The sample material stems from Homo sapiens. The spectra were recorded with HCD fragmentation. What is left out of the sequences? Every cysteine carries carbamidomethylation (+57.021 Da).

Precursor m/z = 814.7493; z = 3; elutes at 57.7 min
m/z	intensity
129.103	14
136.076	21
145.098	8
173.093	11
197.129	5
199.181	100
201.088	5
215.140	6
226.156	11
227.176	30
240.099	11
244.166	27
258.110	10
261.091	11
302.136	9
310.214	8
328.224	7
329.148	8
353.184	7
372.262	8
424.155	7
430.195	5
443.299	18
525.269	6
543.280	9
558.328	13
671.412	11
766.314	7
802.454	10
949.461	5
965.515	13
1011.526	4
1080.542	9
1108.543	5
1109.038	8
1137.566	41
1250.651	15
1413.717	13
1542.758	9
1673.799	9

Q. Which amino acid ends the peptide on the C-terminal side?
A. Lysine (K).

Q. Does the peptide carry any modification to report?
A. The answer is no.

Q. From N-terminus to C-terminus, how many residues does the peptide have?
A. The peptide has 21 residues.

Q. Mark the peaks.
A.
129.103  y1-H2O+
136.076  imm. Y
145.098  int. TA-CO
173.093  int. TA
197.129  int. IT-H2O
199.181  a2+
201.088  int. AE
215.140  int. IT
226.156  y2-H2O+
227.176  b2+
240.099  int. EQ-H2O
244.166  y2+
258.110  int. EQ
261.091  int. ME
302.136  int. TAE
310.214  b3-H2O+
328.224  b3+
329.148  int. AEQ
372.262  y3+
424.155  int. MEY
430.195  int. TAEQ
443.299  y4+
558.328  y5+
671.412  y6+
802.454  y7+
949.461  y16-NH3++
965.515  y8+
1011.526  b9-H2O+
1080.542  y9+
1108.543  y19++
1109.038  y19++ isotope
1137.566  y10+
1250.651  y11+
1413.717  y12+
1542.758  y13+
1673.799  y14+

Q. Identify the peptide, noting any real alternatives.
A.
  IITAEQLMEYLGDYMLDAKPK [confident, 99%]

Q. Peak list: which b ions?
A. b2 and b3.

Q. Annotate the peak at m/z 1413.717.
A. The ion y12+ accounts for m/z 1413.717: the last 12 residues (YLGDYMLDAKPK), charge 1+.